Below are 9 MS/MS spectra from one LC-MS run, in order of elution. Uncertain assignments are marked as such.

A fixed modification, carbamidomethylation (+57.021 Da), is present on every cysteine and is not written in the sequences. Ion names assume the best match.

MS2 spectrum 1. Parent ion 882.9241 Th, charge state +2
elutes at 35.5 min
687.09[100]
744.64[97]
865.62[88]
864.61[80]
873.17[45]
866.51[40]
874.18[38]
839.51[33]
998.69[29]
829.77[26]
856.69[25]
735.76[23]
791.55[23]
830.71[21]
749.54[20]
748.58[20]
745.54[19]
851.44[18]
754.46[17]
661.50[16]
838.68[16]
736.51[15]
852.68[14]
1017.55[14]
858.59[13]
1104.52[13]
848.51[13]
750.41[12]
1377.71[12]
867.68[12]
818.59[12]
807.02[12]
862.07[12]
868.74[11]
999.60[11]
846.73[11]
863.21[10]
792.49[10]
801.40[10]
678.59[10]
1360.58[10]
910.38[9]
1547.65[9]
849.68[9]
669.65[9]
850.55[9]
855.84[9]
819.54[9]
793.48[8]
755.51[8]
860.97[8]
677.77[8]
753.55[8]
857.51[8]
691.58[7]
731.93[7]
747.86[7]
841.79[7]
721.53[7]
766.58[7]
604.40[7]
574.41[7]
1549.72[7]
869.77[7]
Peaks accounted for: y6 574.41; y7 +S 661.50; y8 +S 748.58; y10 +LH 998.69; y14(2+) 687.09; y15(2+) +N[Deamidated] 744.64; b9 1017.55; b10 +S 1104.52; b13 +SSV 1377.71; b15 +GL 1547.65; b13-17 1360.58
Top candidate: YNN[Deamidated]GSTELHSSSVGLAK
Confidence in the match: 0.95
Mods: deamidation on N3
Calculated mass: 1763.8326 Da
Matched intensity: 27%
Observed mass: 1763.834 Da

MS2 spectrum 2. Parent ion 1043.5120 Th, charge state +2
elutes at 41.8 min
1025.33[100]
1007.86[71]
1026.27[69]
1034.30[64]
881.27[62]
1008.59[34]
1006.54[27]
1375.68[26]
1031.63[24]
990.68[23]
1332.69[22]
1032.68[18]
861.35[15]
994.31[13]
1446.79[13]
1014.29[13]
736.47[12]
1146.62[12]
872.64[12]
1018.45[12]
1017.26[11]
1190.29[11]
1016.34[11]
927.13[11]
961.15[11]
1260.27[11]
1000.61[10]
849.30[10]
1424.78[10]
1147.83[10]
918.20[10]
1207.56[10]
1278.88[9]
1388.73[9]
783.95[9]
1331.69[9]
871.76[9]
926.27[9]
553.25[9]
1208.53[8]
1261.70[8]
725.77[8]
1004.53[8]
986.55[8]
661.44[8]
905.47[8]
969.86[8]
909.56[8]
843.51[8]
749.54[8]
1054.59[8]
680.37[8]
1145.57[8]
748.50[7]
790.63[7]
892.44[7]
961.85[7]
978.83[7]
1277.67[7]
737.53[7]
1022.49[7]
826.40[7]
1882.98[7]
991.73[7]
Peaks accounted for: y6 661.44; y7 +E 790.63; y9 +KL 1031.63; y10 +D 1146.62; y12 +AN 1331.69; y13 +D 1446.79; y15(2+) +LH 849.30; y16(2+) +S 892.44; y18(2+) +AT 978.83; b10 1054.59; b13 +KLE 1424.78; b7-18 736.47; b12-18 1277.67; precursor-18(2+) 1034.30; b7-18 13C 737.53; y9 13C 1032.68
Top candidate: EATSLHDANDKLENELASK isolated at M+1
Confidence in the match: 0.99
Mods: none
Calculated mass: 2084.0022 Da
Matched intensity: 22%
Observed mass: 2085.009 Da (M+1 peak)

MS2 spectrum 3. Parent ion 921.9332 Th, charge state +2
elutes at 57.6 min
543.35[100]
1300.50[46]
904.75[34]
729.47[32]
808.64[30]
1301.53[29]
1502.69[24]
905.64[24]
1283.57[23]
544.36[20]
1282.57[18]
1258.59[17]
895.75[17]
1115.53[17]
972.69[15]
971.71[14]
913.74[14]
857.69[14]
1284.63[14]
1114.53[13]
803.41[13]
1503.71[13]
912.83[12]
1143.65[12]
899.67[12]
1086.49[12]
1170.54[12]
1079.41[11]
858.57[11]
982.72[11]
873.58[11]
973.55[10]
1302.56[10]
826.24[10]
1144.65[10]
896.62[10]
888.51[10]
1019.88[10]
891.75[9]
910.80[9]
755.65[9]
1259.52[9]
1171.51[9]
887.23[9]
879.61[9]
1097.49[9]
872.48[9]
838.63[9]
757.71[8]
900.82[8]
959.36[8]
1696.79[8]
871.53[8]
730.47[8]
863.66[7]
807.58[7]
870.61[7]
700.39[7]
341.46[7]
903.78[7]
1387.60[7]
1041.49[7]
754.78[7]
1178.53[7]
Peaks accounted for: y5 543.35; y6 +W 729.47; y9 +N[Deamidated]NQ 1086.49; y10 +G 1143.65; y11 +D 1258.59; y12 +E 1387.60; y13 +D 1502.69; y14(2+) +I 808.64; b3 +NLI 341.46; b6 +DED 700.39; b8 +GN[Deamidated] 872.48; b10 +NQ 1114.53; b11 +W 1300.50; b15 1696.79; b10-17 1097.49; b11-18 1282.57; b11-17 1283.57; precursor-18(2+) 912.83; y5 13C 544.36; y6 13C 730.47; y10 13C 1144.65; y11 13C 1259.52; b11-17 13C 1284.63; b11 13C 1301.53; y13 13C 1503.71
Top candidate: NLIDEDGN[Deamidated]NQWPEGLK
Confidence in the match: 0.55
Next best: NLIDEDGNN[Deamidated]QWPEGLK, 0.25; NLIDEDGNNQ[Deamidated]WPEGLK, 0.20
Observed mass: 1841.852 Da

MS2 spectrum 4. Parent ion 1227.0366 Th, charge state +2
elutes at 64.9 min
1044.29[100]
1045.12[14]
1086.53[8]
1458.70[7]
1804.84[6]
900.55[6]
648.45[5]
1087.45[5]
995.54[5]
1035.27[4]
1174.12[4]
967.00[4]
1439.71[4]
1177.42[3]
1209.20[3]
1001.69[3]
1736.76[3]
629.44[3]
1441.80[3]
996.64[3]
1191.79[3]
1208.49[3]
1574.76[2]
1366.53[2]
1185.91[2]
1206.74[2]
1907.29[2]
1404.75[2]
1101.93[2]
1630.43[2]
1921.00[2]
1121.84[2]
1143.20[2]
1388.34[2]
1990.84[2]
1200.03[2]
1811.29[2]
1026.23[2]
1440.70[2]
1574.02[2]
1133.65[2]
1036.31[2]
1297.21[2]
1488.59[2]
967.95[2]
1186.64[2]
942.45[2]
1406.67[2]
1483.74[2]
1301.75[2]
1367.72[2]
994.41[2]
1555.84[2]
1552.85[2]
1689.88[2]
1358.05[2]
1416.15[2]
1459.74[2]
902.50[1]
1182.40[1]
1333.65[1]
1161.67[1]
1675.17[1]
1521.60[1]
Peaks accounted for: y5 648.45; y7 +HD 900.55; y8 +W 1086.53; y11 +CLV 1458.70; y13 +YD 1736.76; y15(2+) +PV 967.00; y16(2+) +G 995.54; y17(2+) +P 1044.29; b12 1366.53; b15 +WHD 1804.84; y11-17 1441.80; y8 13C 1087.45; b12 13C 1367.72; y11 13C 1459.74
Top candidate: YSDPGPVYDCLVWHDGETWR isolated at M+1
Confidence in the match: 0.99
Mods: only the fixed ones
Calculated mass: 2451.0590 Da
Matched intensity: 57%
Observed mass: 2452.059 Da (M+1 peak)

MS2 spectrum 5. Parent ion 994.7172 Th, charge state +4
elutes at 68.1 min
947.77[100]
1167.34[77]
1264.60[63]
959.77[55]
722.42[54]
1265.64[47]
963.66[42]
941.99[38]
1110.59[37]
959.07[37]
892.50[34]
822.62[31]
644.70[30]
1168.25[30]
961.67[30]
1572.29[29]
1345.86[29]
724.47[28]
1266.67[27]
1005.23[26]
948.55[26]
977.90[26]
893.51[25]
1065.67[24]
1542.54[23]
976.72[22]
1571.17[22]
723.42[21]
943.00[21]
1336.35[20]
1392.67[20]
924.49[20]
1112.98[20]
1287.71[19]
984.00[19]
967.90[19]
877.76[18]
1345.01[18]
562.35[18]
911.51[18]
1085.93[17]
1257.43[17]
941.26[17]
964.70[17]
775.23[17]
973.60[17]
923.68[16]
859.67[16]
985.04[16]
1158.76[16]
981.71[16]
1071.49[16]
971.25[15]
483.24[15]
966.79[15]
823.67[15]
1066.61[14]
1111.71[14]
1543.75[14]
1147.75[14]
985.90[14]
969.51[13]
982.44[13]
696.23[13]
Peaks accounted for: y5 562.35; y6 +C 722.42; y8 +GI 892.50; y9 +A 963.66; y13 1287.71; y13(2+) 644.70; y20(2+) 984.00; y21(2+) +Y 1065.67; b20(2+) 1110.59; b21(2+) +N 1167.34; b21-18(2+) 1158.76; b25-18(2+) 1336.35; a9 961.67; y6 13C 723.42; y8 13C 893.51; y9 13C 964.70
Top candidate: GLVPLHWADDDGN[Deamidated]PTEQYPLNPNGSPGGIAGICSQDGR
Confidence in the match: 0.50
Next best: GLVPLHWADDDGNPTEQYPLNPNGSPGGIAGICSQDGR isolated at M+1, 0.20; GLVPLHWADDDGNPTEQYPLNPN[Deamidated]GSPGGIAGICSQDGR, 0.15; GLVPLHWADDDGNPTEQ[Deamidated]YPLNPNGSPGGIAGICSQDGR, 0.05
Observed mass: 3974.840 Da

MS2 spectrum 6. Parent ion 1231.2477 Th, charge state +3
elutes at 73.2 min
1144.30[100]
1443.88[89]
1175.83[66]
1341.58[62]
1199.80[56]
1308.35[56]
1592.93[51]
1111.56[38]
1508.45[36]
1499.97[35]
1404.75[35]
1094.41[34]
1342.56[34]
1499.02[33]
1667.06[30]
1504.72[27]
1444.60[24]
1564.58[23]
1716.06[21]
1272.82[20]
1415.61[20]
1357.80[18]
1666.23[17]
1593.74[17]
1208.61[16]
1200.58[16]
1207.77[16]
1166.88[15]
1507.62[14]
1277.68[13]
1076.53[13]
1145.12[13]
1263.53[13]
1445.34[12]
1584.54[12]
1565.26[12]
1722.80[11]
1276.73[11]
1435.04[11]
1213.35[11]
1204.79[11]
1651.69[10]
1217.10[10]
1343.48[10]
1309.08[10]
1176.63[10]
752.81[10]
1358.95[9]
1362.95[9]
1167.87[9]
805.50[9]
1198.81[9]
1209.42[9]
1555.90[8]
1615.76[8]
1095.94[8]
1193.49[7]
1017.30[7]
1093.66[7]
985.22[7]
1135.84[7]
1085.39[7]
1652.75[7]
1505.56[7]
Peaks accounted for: y11 1341.58; y12 +Y 1504.72; y12(2+) 752.81; y13 +F 1651.69; y14 +A 1722.80; y17(2+) +PDV 1017.30; y18(2+) +R 1095.94; y19(2+) +P 1144.30; y22(2+) +AEQ 1308.35; y23(2+) +V 1357.80; y24(2+) +D 1415.61; y25(2+) +G 1443.88; y26(2+) +Q 1507.62; y27(2+) +L 1564.58; y28(2+) +G 1592.93; y29(2+) +F 1666.23; y29(3+) 1111.56; y30(2+) +V 1716.06; y31(3+) +F 1193.49; b7 805.50; b10 +GDV 1076.53; b12 +AE 1276.73; b13 +Q 1404.75; b18(2+) 985.22; b20(2+) +AF 1094.41; b21(2+) +Y 1175.83; b24(2+) +PNY 1362.95; b20-18(2+) 1085.39; b21-18(2+) 1166.88; y11 13C 1342.56; y12 13C 1505.56; y13 13C 1652.75
Top candidate: LFVFGLQGDVAEQPRPDVAFYPNYDDCDSVEK isolated at M+1
Confidence in the match: 0.90
Mods: only the fixed ones
Calculated mass: 3689.6984 Da
Matched intensity: 62%
Observed mass: 3690.721 Da (M+1 peak)

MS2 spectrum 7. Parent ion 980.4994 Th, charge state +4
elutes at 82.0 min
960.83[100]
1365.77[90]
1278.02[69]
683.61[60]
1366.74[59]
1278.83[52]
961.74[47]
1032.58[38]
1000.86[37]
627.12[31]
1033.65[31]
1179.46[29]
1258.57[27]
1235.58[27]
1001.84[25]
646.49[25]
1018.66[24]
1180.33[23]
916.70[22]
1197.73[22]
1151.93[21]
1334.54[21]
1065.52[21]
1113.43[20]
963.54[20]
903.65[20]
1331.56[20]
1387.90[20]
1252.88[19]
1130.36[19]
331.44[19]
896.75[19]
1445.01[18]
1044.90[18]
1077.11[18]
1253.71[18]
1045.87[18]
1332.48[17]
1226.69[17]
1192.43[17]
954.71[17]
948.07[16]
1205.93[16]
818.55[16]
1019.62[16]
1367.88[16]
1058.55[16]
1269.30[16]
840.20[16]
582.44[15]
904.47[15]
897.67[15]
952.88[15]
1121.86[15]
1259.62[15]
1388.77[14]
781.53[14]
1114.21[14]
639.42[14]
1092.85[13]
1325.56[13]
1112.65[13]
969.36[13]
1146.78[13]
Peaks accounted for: y3 +LAK 331.44; y6 +SEV 646.49; y8 +EQ 903.65; y9 +E 1032.58; y11 +LL 1258.57; y16(2+) 916.70; y18(2+) +PA 1000.86; y21(2+) +TQE 1179.46; y23(2+) +PV 1278.02; y24(2+) +I 1334.54; b11 1252.88; b11(2+) 627.12; b12 +I 1365.77; b12(2+) 683.61; b14(2+) +PV 781.53; b17(2+) +TQE 960.83; b19(2+) +PA 1044.90; b24(2+) 1331.56; b25(2+) +L 1387.90; y9 13C 1033.65; b11 13C 1253.71; y11 13C 1259.62; b12 13C 1366.74
Top candidate: LTLLHN[Deamidated]GEPLYIPVTQEPAPMTEDLLEEQSEVLAK
Confidence in the match: 0.75
Observed mass: 3917.968 Da

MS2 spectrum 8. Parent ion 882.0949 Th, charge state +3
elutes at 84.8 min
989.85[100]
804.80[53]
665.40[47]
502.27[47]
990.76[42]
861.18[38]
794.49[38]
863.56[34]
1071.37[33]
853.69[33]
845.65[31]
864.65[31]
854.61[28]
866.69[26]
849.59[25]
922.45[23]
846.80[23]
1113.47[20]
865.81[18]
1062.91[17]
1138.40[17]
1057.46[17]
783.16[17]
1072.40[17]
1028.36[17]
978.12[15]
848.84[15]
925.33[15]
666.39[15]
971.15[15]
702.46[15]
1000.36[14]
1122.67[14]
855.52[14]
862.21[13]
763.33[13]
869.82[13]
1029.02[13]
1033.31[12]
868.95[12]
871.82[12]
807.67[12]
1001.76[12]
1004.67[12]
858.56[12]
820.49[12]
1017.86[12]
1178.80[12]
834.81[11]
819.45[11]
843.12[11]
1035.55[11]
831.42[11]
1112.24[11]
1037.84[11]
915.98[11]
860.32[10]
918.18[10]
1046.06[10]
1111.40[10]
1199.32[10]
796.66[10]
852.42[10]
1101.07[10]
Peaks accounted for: y4 502.27; y5 +Y 665.40; y6 +E 794.49; y7 +Q 922.45; y8 +L 1035.55; y16(2+) 971.15; b6 702.46; b7 +M[Oxidation] 849.59; b14(2+) 804.80; b15(2+) +L 861.18; b16(2+) +Q 925.33; b17(2+) +E 989.85; b18(2+) +Y 1071.37; y5 13C 666.39
Top candidate: FLCPAIM[Oxidation]SPSLFNLLQEYPDDR isolated at M+2
Confidence in the match: 0.65
Next best: FLCPAIM[Oxidation]SPSLFN[Deamidated]LLQEYPDDR isolated at M+1, 0.30
Observed mass: 2643.263 Da (M+2 peak)

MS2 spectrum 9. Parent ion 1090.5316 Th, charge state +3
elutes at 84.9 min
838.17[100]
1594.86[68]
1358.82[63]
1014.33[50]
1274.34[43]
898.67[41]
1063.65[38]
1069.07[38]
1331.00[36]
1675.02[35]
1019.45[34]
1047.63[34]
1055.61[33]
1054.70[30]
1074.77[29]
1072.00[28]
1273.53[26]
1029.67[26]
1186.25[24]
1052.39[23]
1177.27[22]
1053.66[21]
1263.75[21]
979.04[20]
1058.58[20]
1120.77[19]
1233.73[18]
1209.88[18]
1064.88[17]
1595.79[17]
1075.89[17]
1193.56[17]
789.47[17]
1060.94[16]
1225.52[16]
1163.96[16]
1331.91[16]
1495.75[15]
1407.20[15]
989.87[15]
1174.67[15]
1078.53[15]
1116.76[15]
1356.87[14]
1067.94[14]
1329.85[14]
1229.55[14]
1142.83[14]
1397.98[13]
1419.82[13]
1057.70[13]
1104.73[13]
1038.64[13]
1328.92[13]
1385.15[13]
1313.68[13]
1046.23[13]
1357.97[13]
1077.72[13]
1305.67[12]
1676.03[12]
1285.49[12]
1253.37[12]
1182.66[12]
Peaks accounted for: y7 898.67; y8 +M 1029.67; y9 +L 1142.83; y10 +Y 1305.67; y11 +N 1419.82; y14 +PGT 1675.02; y14(2+) 838.17; y17(2+) +GFV 989.87; y18(2+) +Q 1053.66; b13 1495.75; b14 +V 1594.86; b20(2+) 1120.77; b21(2+) +M 1186.25; b24(2+) +PWD 1385.15; b21-18(2+) 1177.27; b14 13C 1595.79; y14 13C 1676.03
Top candidate: SYNFHTGLDQQGFVPGTNYLMPWDIVIR isolated at M+1
Confidence in the match: 0.85
Mods: none
Calculated mass: 3267.5812 Da
Matched intensity: 32%
Observed mass: 3268.573 Da (M+1 peak)

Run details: The material is from Mus musculus. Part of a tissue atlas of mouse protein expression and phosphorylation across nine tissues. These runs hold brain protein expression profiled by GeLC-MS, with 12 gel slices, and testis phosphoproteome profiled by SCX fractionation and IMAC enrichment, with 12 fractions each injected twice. Tissue protein extracts separated by SDS-PAGE (65 µg), gel slices digested in-gel with trypsin; phosphopeptides enriched by SCX fractionation and IMAC; LC-MS/MS on LTQ-Velos-Orbitrap. The sample: run type: fraction series; material: brain; extract: whole proteome, in-gel tryptic digest; fraction: 4. Protein cleavage by trypsin. Precursor fragmentation: CID. Fragment m/z values are accurate only to about 0.5.